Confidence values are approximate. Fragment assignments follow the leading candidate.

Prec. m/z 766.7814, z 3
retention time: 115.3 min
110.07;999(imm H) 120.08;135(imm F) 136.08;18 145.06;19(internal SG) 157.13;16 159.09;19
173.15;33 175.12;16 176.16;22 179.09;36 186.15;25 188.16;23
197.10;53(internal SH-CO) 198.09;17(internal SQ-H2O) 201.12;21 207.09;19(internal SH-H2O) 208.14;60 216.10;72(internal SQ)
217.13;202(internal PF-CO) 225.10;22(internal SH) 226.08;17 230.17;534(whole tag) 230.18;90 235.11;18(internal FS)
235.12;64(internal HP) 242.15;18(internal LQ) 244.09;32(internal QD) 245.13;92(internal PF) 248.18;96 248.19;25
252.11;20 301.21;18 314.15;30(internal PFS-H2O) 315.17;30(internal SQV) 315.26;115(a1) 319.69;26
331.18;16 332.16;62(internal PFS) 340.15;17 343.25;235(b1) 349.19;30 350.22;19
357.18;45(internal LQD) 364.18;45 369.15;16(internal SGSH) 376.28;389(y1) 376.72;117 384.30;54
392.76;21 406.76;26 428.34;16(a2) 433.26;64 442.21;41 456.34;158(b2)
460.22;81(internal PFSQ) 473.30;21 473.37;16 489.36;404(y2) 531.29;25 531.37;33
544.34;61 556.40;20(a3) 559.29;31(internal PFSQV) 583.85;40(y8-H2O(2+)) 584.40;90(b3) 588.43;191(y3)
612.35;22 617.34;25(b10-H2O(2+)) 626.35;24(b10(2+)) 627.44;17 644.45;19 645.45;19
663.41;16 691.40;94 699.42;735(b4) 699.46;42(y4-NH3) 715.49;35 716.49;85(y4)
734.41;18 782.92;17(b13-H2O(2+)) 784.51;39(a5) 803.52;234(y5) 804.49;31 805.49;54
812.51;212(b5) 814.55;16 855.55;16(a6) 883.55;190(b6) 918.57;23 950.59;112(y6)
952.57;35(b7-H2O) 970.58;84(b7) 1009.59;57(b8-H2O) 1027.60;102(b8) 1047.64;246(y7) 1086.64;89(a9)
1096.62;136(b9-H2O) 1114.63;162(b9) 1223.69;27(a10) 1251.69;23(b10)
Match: (+229.16)-ILQDIASGSHPFSQVLK(+229.16), probability 99%
PTMs: a TMT 6/10/11-plex tag on the N-terminus and a TMT 6/10/11-plex tag on K17 | Calculated monoisotopic mass: 2297.3149 Da | Bond coverage: 16 of 16 | From protein: NADH-ubiquinone oxidoreductase 75 kDa subunit, mitochondrial (NDUFS1, P28331) | Protein positions: 451-467 | Organism: Homo sapiens | Stretches of unproven order: none

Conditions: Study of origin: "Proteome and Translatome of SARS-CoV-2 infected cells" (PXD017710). The sample was taken from Homo sapiens. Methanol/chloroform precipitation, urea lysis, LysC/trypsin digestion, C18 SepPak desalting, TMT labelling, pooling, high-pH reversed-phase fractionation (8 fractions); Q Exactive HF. Protease for the digest: trypsin. The measurements used Q Exactive HF as the mass spectrometer and HCD for fragmentation.